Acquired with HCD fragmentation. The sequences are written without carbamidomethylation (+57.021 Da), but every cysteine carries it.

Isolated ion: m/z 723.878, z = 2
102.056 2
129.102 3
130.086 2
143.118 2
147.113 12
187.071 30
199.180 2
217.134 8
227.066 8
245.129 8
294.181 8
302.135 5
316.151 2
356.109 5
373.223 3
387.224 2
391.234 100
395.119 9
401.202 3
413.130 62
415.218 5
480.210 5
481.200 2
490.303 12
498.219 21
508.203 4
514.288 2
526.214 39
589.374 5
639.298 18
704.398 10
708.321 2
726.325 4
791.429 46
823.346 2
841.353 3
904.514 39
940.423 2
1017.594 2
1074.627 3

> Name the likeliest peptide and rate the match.
QDEGLLSDVVPFK - 0.99

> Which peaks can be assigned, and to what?
147.113 y_1 +K, 294.181 y_2 +F, 391.234 y_3 +P, 490.303 y_4 +V, 589.374 y_5 +V, 704.398 y_6 +D, 791.429 y_7 +S, 904.514 y_8 +L, 1017.594 y_9 +L, 1074.627 y_10 +G, 129.102 y_1-H2O, 130.086 y_1-NH3, 373.223 y_3-H2O, 227.066 b_2-NH3, 356.109 b_3-NH3, 413.130 b_4-NH3, 526.214 b_5-NH3, 639.298 b_6-NH3, 726.325 b_7-NH3, 841.353 b_8-NH3, 940.423 b_9-NH3, 187.071 internal EG, 217.134 internal PF-CO, 245.129 internal PF, 302.135 internal SDV, 316.151 internal LSD, 401.202 internal SDVV, 415.218 internal LSDV, 102.056 E immonium

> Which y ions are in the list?
y1, y2, y3, y4, y5, y6, y7, y8, y9 and y10.